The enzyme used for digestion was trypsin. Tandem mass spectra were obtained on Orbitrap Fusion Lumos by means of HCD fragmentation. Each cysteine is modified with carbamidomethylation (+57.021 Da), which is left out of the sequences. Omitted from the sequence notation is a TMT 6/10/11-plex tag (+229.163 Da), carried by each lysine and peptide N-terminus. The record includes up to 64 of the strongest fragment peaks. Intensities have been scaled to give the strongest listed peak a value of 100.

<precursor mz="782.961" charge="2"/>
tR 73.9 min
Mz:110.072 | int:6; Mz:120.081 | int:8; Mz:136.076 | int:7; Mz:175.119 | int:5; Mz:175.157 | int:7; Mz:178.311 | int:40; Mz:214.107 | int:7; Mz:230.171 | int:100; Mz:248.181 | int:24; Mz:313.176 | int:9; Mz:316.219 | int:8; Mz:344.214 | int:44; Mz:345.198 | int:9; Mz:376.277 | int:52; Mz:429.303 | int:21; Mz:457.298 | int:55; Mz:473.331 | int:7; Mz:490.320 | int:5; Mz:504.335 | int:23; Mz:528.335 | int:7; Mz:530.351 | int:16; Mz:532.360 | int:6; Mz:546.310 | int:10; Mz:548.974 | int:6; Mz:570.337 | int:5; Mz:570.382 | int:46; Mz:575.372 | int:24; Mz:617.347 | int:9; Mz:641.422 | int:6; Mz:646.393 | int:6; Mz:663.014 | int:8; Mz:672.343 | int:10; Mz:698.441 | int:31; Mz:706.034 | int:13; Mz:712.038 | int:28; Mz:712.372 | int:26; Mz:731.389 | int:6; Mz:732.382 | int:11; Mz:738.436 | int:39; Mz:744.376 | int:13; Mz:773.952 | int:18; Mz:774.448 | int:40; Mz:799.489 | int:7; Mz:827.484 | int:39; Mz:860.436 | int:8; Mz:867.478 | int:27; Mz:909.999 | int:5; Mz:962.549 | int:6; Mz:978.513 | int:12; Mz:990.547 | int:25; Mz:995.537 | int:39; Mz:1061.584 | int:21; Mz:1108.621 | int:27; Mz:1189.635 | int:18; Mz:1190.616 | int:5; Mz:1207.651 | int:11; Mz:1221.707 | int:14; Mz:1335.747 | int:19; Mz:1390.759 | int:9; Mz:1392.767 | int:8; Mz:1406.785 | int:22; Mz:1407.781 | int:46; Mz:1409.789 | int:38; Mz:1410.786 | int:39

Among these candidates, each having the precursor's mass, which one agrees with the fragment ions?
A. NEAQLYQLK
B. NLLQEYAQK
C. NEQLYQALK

B. The matched b and y ions number 5 for A, 16 for B and 4 for C.

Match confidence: very strong, 99%
Ion assignments: immonium Y (136.076), cleaved tag (230.171), a1 (316.219), b1 (344.214), y1 (376.277), a2 (429.303), b2 (457.298), y2 (504.335), b3 (570.382), y3 (575.372), b4 (698.441), y4 (738.436), precursor-H2O++ (773.952), precursor-NH3++ (774.448), a5 (799.489), b5 (827.484), y5 (867.478), a6 (962.549), y6-NH3 (978.513), b6 (990.547), y6 (995.537), b7 (1061.584), y7 (1108.621), b8 (1189.635), y8 (1221.707)